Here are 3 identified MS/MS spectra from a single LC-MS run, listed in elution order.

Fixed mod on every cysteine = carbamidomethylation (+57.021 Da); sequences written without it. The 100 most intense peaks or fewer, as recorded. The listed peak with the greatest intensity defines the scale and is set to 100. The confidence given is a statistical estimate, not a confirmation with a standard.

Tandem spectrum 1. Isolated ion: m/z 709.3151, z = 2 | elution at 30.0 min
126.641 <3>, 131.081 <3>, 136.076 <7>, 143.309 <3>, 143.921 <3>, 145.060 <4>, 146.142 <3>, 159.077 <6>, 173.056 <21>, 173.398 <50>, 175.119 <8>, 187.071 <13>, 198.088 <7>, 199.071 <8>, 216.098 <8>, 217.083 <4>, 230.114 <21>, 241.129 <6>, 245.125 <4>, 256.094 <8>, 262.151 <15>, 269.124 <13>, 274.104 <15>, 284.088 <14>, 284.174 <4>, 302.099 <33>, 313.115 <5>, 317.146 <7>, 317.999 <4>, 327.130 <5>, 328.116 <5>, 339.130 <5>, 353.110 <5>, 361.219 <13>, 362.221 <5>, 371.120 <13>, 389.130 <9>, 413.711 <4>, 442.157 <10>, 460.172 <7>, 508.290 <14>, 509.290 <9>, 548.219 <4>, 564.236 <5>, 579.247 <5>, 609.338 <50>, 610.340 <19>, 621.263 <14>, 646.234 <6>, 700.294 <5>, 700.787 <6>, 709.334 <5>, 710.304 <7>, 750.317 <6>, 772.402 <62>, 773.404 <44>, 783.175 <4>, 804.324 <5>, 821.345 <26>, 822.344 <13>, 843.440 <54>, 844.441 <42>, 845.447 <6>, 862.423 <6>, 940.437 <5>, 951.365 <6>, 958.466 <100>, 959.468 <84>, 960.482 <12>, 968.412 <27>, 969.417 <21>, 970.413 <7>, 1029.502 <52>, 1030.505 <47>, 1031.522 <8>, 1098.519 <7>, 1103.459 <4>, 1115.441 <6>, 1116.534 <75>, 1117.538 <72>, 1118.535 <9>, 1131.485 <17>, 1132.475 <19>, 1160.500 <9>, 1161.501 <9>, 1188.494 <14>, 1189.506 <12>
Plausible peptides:
#1 DGESADAYTFVSR (99%)
Monoisotopic mass: 1416.6157 Da
Residues whose order the peaks leave open: D1-G2
Assignments: [(175.119, "y1+"), (262.151, "y2+"), (361.219, "y3+"), (508.290, "y4+"), (609.338, "y5+"), (772.402, "y6+"), (843.440, "y7+"), (958.466, "y8+"), (1029.502, "y9+"), (1116.534, "y10+"), (173.056, "b2+"), (302.099, "b3+"), (389.130, "b4+"), (460.172, "b5+"), (646.234, "b7+"), (245.125, "y2-NH3+"), (413.711, "y7-NH3++"), (1098.519, "y10-H2O+"), (284.088, "b3-H2O+"), (371.120, "b4-H2O+"), (442.157, "b5-H2O+"), (145.060, "a2+"), (274.104, "a3+"), (131.081, "int(SA-CO)"), (159.077, "int(SA)"), (187.071, "int(GE)"), (199.071, "int(ES-H2O)"), (217.083, "int(ES)"), (136.076, "imm Y"), (362.221, "y3+ isotope"), (509.290, "y4+ isotope"), (610.340, "y5+ isotope"), (773.404, "y6+ isotope"), (844.441, "y7+ isotope"), (845.447, "y7+ 2nd isotope"), (959.468, "y8+ isotope"), (1030.505, "y9+ isotope"), (1117.538, "y10+ isotope"), (1118.535, "y10+ 2nd isotope")]

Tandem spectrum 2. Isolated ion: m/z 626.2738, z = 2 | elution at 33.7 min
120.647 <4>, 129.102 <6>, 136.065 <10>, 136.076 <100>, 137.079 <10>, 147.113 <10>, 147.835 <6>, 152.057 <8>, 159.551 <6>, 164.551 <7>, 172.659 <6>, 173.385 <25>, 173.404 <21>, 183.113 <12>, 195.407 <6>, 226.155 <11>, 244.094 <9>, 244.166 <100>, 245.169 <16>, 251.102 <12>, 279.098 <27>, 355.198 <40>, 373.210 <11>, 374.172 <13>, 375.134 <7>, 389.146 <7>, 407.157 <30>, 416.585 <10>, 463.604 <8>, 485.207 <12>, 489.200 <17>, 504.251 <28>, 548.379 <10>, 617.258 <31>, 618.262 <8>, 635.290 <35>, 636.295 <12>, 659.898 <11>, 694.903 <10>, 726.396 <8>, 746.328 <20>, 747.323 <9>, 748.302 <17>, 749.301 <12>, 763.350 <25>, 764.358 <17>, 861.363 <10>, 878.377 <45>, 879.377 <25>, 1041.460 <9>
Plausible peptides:
#1 [Gln->pyro-Glu]-QVYDQMMEPK (99%)
Monoisotopic mass: 1250.5311 Da
Residues whose order the peaks leave open: Q1-Y3
Assignments: [(147.113, "y1+"), (244.166, "y2+"), (373.210, "y3+"), (504.251, "y4+"), (635.290, "y5+"), (763.350, "y6+"), (878.377, "y7+"), (374.172, "b3+"), (489.200, "b4+"), (617.258, "b5+"), (748.302, "b6+"), (129.102, "y1-H2O+"), (226.155, "y2-H2O+"), (355.198, "y3-H2O+"), (746.328, "y6-NH3+"), (183.113, "a2+"), (244.094, "int(DQ)"), (251.102, "int(YD-CO)"), (279.098, "int(YD)"), (375.134, "int(DQM)"), (407.157, "int(YDQ)"), (136.076, "imm Y"), (137.079, "imm Y isotope"), (245.169, "y2+ isotope"), (618.262, "b5+ isotope"), (636.295, "y5+ isotope"), (749.301, "b6+ isotope"), (764.358, "y6+ isotope"), (879.377, "y7+ isotope")]

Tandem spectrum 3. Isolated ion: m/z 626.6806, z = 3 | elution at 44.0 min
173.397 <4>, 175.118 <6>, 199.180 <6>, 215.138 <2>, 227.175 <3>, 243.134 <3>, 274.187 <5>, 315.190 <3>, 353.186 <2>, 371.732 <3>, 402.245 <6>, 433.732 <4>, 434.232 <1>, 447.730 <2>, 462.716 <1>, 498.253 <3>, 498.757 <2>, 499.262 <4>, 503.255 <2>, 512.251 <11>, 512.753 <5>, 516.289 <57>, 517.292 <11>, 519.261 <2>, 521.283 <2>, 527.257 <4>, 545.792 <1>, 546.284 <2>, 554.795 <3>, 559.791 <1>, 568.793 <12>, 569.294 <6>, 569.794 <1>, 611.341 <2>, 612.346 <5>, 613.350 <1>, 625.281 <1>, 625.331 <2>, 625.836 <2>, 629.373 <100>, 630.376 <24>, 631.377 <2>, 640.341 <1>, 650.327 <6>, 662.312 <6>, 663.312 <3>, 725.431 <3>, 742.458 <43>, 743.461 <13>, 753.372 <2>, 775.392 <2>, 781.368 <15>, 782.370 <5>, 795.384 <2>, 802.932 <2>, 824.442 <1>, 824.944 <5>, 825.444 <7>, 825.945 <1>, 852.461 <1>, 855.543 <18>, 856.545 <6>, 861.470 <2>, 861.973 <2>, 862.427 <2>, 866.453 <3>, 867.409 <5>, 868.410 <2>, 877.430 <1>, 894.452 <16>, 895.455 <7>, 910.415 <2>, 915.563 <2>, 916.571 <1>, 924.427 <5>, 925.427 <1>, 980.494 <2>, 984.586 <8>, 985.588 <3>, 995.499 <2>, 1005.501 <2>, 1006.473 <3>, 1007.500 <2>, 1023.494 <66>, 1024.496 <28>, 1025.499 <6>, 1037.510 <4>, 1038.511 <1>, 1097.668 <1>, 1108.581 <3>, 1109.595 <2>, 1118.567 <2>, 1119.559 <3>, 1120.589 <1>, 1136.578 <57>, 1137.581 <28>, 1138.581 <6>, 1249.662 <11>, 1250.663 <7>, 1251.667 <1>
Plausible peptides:
#1 GVLNHEMLELILNQVR (99%)
Monoisotopic mass: 1877.0193 Da
Residues whose order the peaks leave open: G1-V2, L3-H5
Assignments: [(175.118, "y1+"), (274.187, "y2+"), (402.245, "y3+"), (516.289, "y4+"), (629.373, "y5+"), (315.190, "y5++"), (742.458, "y6+"), (371.732, "y6++"), (855.543, "y7+"), (984.586, "y8+"), (1097.668, "y9+"), (861.470, "y14++"), (521.283, "b5+"), (650.327, "b6+"), (781.368, "b7+"), (894.452, "b8+"), (447.730, "b8++"), (1023.494, "b9+"), (512.251, "b9++"), (1136.578, "b10+"), (568.793, "b10++"), (1249.662, "b11+"), (802.932, "b14++"), (852.461, "b15++"), (499.262, "y4-NH3+"), (612.346, "y5-NH3+"), (725.431, "y6-NH3+"), (877.430, "b8-NH3+"), (1006.473, "b9-NH3+"), (1118.567, "b10-H2O+"), (1119.559, "b10-NH3+"), (559.791, "b10-H2O++"), (753.372, "a7+"), (866.453, "a8+"), (995.499, "a9+"), (1108.581, "a10+"), (199.180, "int(LI-CO)"), (215.138, "int(LE-CO)"), (227.175, "int(LI)"), (243.134, "int(LE)"), (512.753, "b9++ isotope"), (517.292, "y4+ isotope"), (569.294, "b10++ isotope"), (569.794, "b10++ 2nd isotope"), (613.350, "y5-NH3+ isotope"), (630.376, "y5+ isotope"), (631.377, "y5+ 2nd isotope"), (743.461, "y6+ isotope"), (782.370, "b7+ isotope"), (856.545, "y7+ isotope"), (861.973, "y14++ isotope"), (895.455, "b8+ isotope"), (985.588, "y8+ isotope"), (1024.496, "b9+ isotope"), (1025.499, "b9+ 2nd isotope"), (1137.581, "b10+ isotope"), (1138.581, "b10+ 2nd isotope"), (1250.663, "b11+ isotope"), (1251.667, "b11+ 2nd isotope")]

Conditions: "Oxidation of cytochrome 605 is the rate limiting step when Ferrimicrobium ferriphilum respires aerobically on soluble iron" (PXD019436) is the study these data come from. The sample comes from Ferrimicrobium acidiphilum DSM 19497. The peptides result from digestion with trypsin. Run on Orbitrap Fusion, fragmented with HCD.